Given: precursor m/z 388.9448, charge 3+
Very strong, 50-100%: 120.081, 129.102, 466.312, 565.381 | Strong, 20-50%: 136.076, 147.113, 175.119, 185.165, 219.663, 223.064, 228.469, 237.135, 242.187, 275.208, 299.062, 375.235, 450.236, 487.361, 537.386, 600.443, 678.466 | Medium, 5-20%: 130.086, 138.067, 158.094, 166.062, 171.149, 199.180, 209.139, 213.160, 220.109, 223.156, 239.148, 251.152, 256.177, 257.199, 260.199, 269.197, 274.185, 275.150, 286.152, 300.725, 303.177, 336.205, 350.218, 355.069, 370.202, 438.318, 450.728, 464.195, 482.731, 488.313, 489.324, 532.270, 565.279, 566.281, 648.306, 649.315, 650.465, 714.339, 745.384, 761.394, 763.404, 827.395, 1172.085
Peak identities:
147.113  y1 +K
275.208  y2 +K
487.361  y4 +VI
600.443  y5 +L
300.725  y5++
256.177  b2 +VR
466.312  b4 +PL
565.381  b5 +V
678.466  b6 +L
129.102  y1-H2O
130.086  y1-NH3
257.199  y2-H2O
239.148  b2-NH3
120.081  b2-NH3++
336.205  b3-NH3
274.185  b5-H2O++
438.318  a4
537.386  a5
Match: VRPLVLVIKK, probability 0.99
Modified residues: none
Molecular formula: C56H105N15O11
Monoisotopic mass: 1163.8118 Da
Precursor mass error: +0.7 ppm
Intensity explained: 47%
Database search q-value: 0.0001
Residues whose order the peaks leave open: V1-R2, P3-L4, V7-I8

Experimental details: The sample material stems from Homo sapiens. Sample conditions: strain: HEK-293T; material: nuclear extract; extract: mNeonGreen-Trap immunoprecipitation. Protease: trypsin. How were the spectra acquired? On Orbitrap Exploris 480, using HCD.